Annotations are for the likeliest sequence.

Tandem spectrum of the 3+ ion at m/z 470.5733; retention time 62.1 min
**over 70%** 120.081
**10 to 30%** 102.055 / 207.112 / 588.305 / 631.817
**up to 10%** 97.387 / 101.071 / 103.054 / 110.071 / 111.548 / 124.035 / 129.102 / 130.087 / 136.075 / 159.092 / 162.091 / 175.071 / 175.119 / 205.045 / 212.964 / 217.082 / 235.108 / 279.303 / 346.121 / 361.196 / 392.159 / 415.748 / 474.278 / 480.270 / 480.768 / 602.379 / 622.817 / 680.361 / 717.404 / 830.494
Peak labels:
y1 +R 175.119
y2 +W 361.196
y3 +L 474.278
y4 +K 602.379
y5 +D 717.404
y6 +L 830.494
y6 2+ 415.748
y7 2+ +E 480.270
y9 2+ +SE 588.305
y10 2+ +S 631.817
b2 +FS 235.108
y10-H2O 2+ 622.817
a2 207.112
internal-SS 175.071
internal-SE 217.082
imm E 102.055
imm F 120.081
imm W 159.092
y7 2+ isotope 480.768
Assignment: FSSEELDKLWR
Conf.: 0.99
Modifications: none
Formula: C64H96N16O20
Calculated monoisotopic mass: 1408.6987 Da
Precursor mass error: -0.4 ppm
Intensity explained: 76%
Bond coverage: 9 of 10
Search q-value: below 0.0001
Observed mass: 1408.698 Da
Residues whose order the peaks leave open: S3-E4

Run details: The sample analysed here came from Bos taurus. Sample conditions: strain: German Holstein; material: kidney cortex and medulla; medium: total mixed ration, 15% crude protein. The peptides result from digestion with trypsin. Acquisition was done on Q Exactive HF.